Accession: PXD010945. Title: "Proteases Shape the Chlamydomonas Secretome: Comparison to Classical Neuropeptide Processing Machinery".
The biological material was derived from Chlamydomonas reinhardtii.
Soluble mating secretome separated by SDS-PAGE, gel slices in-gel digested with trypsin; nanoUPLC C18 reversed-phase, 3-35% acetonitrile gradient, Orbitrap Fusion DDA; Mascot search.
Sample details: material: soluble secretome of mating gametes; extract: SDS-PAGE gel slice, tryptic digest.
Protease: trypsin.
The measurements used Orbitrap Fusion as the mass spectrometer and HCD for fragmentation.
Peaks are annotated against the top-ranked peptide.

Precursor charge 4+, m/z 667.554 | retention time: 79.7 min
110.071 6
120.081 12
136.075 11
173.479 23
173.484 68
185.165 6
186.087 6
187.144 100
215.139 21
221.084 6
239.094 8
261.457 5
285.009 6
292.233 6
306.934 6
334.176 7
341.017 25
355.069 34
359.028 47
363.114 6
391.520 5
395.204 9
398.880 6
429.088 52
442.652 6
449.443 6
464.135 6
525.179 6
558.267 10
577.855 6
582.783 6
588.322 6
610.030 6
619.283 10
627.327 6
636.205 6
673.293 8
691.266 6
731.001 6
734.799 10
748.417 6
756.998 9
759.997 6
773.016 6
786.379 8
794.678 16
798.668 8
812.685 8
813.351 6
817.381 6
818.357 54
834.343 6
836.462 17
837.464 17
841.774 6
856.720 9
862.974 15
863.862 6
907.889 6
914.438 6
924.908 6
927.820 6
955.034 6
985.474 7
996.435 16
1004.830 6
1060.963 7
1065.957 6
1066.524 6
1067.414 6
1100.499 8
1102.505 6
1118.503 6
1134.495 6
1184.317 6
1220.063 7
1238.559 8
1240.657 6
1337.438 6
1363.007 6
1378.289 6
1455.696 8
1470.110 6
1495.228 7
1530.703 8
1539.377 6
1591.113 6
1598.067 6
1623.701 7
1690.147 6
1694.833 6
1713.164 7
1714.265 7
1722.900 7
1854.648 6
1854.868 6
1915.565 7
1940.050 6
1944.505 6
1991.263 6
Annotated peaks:
y(3) +YGR	395.204
y(4) +Y	558.267
y(5) +D	673.293
y(6) +L	786.379
y(7) +Q	914.438
y(8) +A	985.474
y(9) +D	1100.499
y(10)++ +H	619.283
y(17)++	996.435
y(18)++ +E	1060.963
y(19)++ +F	1134.495
y(20)+++ +N	794.678
y(21)+++ +A	818.357
b(2) +TL	215.139
b(21)+++	812.685
a(2)	187.144
Imm-H	110.071
Imm-F	120.081
Imm-Y	136.075
Putative IDs:
  TLANFESGHQDMVHDAQLDYYGR (prob. 0.99)
Modified residues: none
Elemental formula: C115H167N33O39S
Monoisotopic mass: 2666.1820 Da
Protein match: Uncharacterized protein (CHLRE_17g715750v5, A8JD99)
Position in protein: 2-24
Species: Chlamydomonas reinhardtii
Residues whose order the peaks leave open: T1-L2, S7-V13, G22-R23